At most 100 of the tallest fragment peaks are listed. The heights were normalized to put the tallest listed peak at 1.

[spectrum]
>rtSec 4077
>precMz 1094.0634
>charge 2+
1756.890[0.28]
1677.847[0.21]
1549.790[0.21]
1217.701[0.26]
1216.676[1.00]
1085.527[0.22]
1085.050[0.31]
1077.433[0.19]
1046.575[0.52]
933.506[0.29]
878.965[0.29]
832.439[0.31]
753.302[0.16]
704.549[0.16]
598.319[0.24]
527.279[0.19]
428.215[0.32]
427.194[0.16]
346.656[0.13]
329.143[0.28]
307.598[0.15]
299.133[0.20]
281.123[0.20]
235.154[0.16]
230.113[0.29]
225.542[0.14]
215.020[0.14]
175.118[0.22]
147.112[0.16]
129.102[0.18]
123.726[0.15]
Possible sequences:
  TQSNPENTVGILTMAGK[GG]GVR | 0.90
Modified residues: a diglycine remnant of ubiquitin on K17
Formula: C90H155N29O32S
Error: +0.4 ppm
Share of listed intensity explained: 45%
Bond coverage: 6 of 19
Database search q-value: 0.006
Interpreted peaks:
m/z 1216.676: y11
m/z 1046.575: y9
m/z 1085.050: parent-H2O++
m/z 832.439: y7
m/z 878.965: y16++
m/z 230.113: b2
m/z 175.118: y1
m/z 299.133: b3-H2O
m/z 427.194: internal QSNP
m/z 753.302: b7-H2O

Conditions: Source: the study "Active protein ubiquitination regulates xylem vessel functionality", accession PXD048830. Sample origin: Arabidopsis thaliana. Proteins were cut into peptides with trypsin. Mass spectrometer Q Exactive Plus, fragmentation HCD.